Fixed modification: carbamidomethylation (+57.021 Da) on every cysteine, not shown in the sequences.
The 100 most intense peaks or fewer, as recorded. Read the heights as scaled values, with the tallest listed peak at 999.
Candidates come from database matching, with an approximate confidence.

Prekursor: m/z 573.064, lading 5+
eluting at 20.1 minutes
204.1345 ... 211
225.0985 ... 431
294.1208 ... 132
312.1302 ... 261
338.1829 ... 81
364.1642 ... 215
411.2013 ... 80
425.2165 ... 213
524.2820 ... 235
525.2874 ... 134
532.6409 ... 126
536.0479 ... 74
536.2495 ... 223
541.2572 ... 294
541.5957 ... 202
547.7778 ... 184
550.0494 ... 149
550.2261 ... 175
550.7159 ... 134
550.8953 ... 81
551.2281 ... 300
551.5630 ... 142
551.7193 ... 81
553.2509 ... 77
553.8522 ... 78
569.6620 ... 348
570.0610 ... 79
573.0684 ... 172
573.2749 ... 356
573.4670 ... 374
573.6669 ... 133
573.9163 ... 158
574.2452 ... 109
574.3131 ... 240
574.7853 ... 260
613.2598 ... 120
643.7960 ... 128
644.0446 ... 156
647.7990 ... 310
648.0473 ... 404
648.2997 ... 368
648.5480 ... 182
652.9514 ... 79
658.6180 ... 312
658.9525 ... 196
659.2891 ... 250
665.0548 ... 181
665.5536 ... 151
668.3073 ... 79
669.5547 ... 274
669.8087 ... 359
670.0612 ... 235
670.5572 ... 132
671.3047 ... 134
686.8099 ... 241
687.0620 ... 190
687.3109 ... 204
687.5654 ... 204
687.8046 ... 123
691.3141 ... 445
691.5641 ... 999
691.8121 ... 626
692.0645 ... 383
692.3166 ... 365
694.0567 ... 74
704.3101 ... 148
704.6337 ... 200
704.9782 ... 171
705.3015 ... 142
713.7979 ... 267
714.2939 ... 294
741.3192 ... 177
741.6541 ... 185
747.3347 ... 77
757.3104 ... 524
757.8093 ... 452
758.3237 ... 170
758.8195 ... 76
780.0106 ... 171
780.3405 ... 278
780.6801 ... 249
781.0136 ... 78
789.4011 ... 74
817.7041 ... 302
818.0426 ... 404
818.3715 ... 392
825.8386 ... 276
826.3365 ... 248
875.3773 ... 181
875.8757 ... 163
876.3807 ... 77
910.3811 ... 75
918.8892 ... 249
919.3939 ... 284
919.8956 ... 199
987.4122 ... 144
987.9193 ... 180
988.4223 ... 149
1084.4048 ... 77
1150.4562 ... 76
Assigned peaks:
204.1345,y(2)
294.1208,internal SSH-H2O
312.1302,internal SSH
338.1829,internal SHL
364.1642,y(3)
411.2013,b(4)
425.2165,internal SSHL
524.2820,b(5)
525.2874,b(5) isotope
541.2572,b(15) 3+
541.5957,b(15) 3+ isotope
547.7778,b(10)-H2O 2+
550.8953,y(14) 3+
553.2509,y(24) 5+
569.6620,precursor-NH3 5+
573.0684,precursor 5+
658.6180,y(17) 3+
658.9525,y(17) 3+ isotope
659.2891,y(17) 3+ 2nd isotope
704.3101,y(18) 3+
713.7979,y(12) 2+
714.2939,y(12) 2+ isotope
757.3104,y(13) 2+
757.8093,y(13) 2+ isotope
780.0106,y(20) 3+
780.3405,y(20) 3+ isotope
780.6801,y(20) 3+ 2nd isotope
781.0136,y(20) 3+ 3rd isotope
817.7041,y(21) 3+
818.0426,y(21) 3+ isotope
818.3715,y(21) 3+ 2nd isotope
825.8386,y(14) 2+
826.3365,y(14) 2+ isotope
875.3773,y(15) 2+
875.8757,y(15) 2+ isotope
876.3807,y(15) 2+ 2nd isotope
910.3811,y(16)-NH3 2+
918.8892,y(16) 2+
919.3939,y(16) 2+ isotope
919.8956,y(16) 2+ 2nd isotope
987.4122,y(17) 2+
987.9193,y(17) 2+ isotope
988.4223,y(17) 2+ 2nd isotope
1084.4048,y(9)
Leading candidate: VSSHLVQHHSVHSGERPYGCNECGK
Posterior probability: 0.99
Formula: C118H181N41O39S2
Monoisotopic mass: 2860.2882 Da
Cleavages seen: 14 of 24
Source protein: Zinc finger protein with KRAB and SCAN domains 5 (ZKSCAN5, Q9Y2L8)
Residues: 413-437
Observed mass: 2860.284 Da

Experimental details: Biological source: Homo sapiens. Sample details: strain: U2OS; treatment: hydroxyurea; time: 24 h; extract: His10-SUMO-2 conjugate purification (denaturing). Protein digestion was performed with trypsin. Fragmentation = HCD.